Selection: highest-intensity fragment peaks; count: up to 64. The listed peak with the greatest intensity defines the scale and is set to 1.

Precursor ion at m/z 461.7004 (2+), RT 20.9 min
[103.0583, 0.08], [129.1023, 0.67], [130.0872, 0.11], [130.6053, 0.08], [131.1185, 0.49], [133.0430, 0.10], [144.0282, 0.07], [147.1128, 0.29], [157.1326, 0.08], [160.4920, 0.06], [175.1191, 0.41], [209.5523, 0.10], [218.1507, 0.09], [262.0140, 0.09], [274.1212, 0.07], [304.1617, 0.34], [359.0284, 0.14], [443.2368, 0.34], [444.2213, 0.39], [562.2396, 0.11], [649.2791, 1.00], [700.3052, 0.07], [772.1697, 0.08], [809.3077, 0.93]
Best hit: IC[+57.0215]SEEER
Confidence: very strong, 99%
PTMs: carbamidomethylation on C2
Elemental formula: C35H59N11O16S
Calculated monoisotopic mass: 921.3862 Da
Error: +0.1 ppm
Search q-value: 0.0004
Assignments: 175.12 -> y1, 304.16 -> y2, 562.24 -> y4, 649.28 -> y5, 809.31 -> y6, 274.12 -> b2, 133.04 -> immonium C(cam)

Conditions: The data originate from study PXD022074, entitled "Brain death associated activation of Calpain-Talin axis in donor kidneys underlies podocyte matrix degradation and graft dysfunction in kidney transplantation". Sample origin: Homo sapiens. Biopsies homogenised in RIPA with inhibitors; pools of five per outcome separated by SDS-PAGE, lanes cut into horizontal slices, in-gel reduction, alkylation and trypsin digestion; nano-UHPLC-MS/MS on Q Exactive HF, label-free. Digested with trypsin. The instrument used was Q Exactive HF.